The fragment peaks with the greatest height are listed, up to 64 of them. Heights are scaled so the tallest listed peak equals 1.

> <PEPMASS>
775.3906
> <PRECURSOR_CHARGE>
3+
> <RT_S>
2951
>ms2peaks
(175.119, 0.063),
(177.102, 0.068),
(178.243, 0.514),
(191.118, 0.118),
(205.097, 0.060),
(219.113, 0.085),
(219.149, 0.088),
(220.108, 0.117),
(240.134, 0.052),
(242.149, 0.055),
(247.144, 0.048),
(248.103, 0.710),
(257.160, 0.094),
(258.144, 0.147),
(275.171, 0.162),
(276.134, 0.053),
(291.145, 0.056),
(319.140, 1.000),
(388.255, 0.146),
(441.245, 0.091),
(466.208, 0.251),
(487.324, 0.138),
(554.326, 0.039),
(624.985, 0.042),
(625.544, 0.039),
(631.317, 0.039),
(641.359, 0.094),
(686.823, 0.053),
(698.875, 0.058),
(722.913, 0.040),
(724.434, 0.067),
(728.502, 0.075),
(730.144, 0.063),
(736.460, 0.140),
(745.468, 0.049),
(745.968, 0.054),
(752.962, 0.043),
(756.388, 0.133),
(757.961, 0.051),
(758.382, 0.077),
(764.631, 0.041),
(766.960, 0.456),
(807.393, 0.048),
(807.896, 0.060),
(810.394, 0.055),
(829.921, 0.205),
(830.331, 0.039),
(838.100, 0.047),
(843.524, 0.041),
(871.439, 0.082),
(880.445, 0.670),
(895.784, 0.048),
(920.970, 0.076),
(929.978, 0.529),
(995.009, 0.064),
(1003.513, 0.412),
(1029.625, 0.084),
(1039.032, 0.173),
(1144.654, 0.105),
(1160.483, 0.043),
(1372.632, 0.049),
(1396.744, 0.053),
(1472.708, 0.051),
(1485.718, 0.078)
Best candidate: (+43.01)-GFAFVTFDDHDSVDKIVIQK
Estimated probability: 80%
Other candidates: anything else (20%)
Observed mass: 2323.150 Da
Fragment matches: 275.17 is y2, 388.26 is y3, 487.32 is y4, 728.50 is y6, 843.52 is y7, 1029.63 is y9, 1144.65 is y10, 641.36 is y11²⁺, 1396.74 is y12, 698.88 is y12²⁺, 756.39 is y13²⁺, 829.92 is y14²⁺, 880.45 is y15²⁺, 929.98 is y16²⁺, 1003.51 is y17²⁺, 1039.03 is y18²⁺, 248.10 is b2, 319.14 is b3, 466.21 is b4, 257.16 is y2-H2O, 258.14 is y2-NH3, 871.44 is y15-H2O²⁺, 920.97 is y16-H2O²⁺, 995.01 is y17-NH3²⁺, 220.11 is a2, 291.15 is a3, 191.12 is int(FA-CO), 219.11 is int(FA), 219.15 is int(FV-CO), 242.15 is int(IQ), 247.14 is int(FV)

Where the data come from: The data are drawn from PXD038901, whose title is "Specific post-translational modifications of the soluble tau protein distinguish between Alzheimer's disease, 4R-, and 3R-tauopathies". Sampled organism(s): Homo sapiens. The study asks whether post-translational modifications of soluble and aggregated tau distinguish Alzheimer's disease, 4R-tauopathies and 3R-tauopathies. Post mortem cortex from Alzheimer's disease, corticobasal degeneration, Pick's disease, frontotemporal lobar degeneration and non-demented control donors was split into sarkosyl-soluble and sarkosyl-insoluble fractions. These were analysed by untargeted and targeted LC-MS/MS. Cleavage enzyme: trypsin. Setup: Orbitrap Fusion Lumos, HCD.